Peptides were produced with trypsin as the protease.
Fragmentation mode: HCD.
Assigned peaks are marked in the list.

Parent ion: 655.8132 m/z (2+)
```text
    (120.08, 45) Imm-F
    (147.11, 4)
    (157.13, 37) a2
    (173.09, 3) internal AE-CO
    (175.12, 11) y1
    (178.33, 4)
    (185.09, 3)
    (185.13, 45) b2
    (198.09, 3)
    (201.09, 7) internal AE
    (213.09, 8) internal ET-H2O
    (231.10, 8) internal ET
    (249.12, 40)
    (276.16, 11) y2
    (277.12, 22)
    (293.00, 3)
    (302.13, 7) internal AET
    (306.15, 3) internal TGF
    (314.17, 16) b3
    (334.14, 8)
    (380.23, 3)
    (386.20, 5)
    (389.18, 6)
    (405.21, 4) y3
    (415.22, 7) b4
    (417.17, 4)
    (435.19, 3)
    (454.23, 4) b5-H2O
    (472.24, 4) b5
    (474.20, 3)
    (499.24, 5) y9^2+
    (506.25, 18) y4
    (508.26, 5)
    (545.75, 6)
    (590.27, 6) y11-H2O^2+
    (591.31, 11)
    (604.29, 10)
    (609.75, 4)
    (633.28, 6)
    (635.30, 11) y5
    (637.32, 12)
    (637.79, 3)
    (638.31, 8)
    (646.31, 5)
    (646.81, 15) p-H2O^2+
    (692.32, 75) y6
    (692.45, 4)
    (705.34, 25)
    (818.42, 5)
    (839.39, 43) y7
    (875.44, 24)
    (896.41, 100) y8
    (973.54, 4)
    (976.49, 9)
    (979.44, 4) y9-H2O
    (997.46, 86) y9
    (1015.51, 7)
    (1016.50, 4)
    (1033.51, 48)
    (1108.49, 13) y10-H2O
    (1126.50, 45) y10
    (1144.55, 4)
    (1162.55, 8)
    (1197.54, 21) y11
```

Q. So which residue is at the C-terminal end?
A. The residue is arginine (R).

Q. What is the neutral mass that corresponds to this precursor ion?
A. Applying (m/z − 1.00728) × 2 yields 1309.612 Da.

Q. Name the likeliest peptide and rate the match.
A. LAETGFGETETR
Chance of being right: 99%
Apparently also in the isolation window: FEGTGLTAEQEK, 2+, precursor 655.31. Ions: 147.11 is y1, 277.12 is b2, 334.14 is b3, 435.19 is b4, 604.29 is y5, 705.34 is y6, 818.42 is y7, 875.44 is y8, 976.49 is y9, 1033.51 is y10